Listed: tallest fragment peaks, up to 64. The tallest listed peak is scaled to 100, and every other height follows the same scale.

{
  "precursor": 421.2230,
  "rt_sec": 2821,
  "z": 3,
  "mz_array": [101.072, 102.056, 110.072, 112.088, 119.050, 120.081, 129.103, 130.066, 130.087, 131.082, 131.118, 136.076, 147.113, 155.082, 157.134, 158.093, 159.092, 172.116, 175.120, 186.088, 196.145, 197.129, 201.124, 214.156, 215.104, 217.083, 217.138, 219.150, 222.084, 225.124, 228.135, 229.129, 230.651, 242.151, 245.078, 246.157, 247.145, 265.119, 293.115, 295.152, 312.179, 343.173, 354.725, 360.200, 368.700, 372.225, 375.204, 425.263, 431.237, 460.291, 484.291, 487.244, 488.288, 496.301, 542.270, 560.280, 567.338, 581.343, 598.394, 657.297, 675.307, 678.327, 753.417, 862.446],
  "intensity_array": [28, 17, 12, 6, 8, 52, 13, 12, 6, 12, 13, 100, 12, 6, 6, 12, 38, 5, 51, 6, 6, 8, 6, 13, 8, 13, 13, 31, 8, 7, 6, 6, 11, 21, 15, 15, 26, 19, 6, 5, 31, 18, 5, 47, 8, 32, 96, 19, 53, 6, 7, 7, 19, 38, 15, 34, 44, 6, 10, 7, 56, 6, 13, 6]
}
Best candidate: FVQIVDEANAR - firm, 99%
Elemental formula: C55H88N16O18 | Calculated mass: 1260.6463 Da | Measured neutral mass: 1260.647 Da | Residues whose order the peaks leave open: F1-V2
What each peak is: 375.204 -> b3, 675.307 -> y6, 431.237 -> y4, 120.081 -> immonium F, 175.120 -> y1, 360.200 -> y3, 560.280 -> y5, 219.150 -> a2, 101.072 -> immonium Q, 247.145 -> b2, 242.151 -> internal QI, 488.288 -> b4, 343.173 -> y3-NH3, 102.056 -> immonium E, 246.157 -> y2, 245.078 -> internal DE, 542.270 -> y5-H2O, 214.156 -> internal QI-CO, 217.083 -> internal DE-CO, 158.093 -> y1-NH3, 215.104 -> internal VD, 657.297 -> y6-H2O, 228.135 -> internal VQ, 186.088 -> internal AN, 112.088 -> immonium R-NH3, 460.291 -> a4
Likely co-fragmented peptide: YEDTWAALHR [z=3] - 293.115 -> b2, 312.179 -> y2, 425.263 -> y3, 496.301 -> y4, 567.338 -> y5, 753.417 -> y6

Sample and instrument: The sample analysed here came from Homo sapiens. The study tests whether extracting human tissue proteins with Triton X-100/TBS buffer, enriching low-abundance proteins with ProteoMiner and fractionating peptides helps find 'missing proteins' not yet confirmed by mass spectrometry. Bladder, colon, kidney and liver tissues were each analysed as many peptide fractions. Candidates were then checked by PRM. Sample conditions: material: bladder tissue; method: LC-MS/MS, Q Exactive HF. Proteolytic enzyme: trypsin. Method used for fragmentation: HCD.